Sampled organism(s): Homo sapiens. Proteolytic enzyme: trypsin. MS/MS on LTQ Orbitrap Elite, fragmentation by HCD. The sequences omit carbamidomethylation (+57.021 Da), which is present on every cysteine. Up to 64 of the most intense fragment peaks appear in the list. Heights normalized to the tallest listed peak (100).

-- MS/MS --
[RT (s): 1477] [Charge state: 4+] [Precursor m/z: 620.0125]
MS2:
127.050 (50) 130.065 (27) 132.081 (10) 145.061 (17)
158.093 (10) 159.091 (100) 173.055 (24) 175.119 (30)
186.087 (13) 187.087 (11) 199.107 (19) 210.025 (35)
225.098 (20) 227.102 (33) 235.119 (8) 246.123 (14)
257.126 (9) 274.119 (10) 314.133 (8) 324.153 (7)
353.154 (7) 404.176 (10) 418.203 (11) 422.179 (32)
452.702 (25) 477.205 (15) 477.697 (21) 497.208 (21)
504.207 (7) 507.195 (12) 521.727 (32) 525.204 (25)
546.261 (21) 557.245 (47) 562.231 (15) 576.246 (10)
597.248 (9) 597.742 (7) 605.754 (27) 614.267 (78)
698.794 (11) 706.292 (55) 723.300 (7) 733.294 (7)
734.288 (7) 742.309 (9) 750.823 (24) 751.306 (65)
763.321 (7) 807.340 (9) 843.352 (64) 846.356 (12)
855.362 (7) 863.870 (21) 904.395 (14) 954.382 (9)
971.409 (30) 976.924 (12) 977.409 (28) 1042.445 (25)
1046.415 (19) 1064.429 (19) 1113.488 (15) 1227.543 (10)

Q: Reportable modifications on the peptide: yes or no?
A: No, none.

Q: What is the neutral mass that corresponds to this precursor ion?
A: 2476.021 Da [(m/z − 1.00728) × 4].

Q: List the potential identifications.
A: GDQSHPEPESWNAAQHCQQDR - 0.99

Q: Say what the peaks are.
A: {"a2": 145.06, "y1-NH3": 158.09, "immonium W": 159.09, "b2": 173.06, "y1": 175.12, "int(NA)": 186.09, "int(PE-CO)": 199.11, "int(SH)": 225.10, "int(PE)": 227.10, "int(HP)": 235.12, "int(SW-CO)": 246.12, "int(QQ)": 257.13, "int(SW)": 274.12, "int(PES)": 314.13, "int(PEP)": 324.15, "int(QSH)": 353.15, "y3": 418.20, "y6^2": 422.18, "y7-H2O^2": 477.21, "y7-NH3^2": 477.70, "a5": 497.21, "b5-H2O": 507.20, "y8^2": 521.73, "b5": 525.20, "y4": 546.26, "y9^2": 557.25, "y14^3": 576.25, "y10-NH3^2": 605.75, "y10^2": 614.27, "y11-NH3^2": 698.79, "y5": 706.29, "a7": 723.30, "b7-H2O": 733.29, "y12-NH3^2": 742.31, "y12^2": 750.82, "b7": 751.31, "y20^3": 807.34, "y6": 843.35, "y14-NH3^2": 855.36, "y14^2": 863.87, "y7-NH3": 954.38, "y7": 971.41, "y16^2": 976.92, "y8": 1042.45, "b10-H2O": 1046.42, "b10": 1064.43, "y9": 1113.49}

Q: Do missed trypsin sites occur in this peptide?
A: The peptide contains none.

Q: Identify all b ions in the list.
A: b2, b5, b7 and b10.

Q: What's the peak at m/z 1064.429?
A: mz=1064.429; ion=b10; description=the first 10 residues (GDQSHPEPES), charge 1+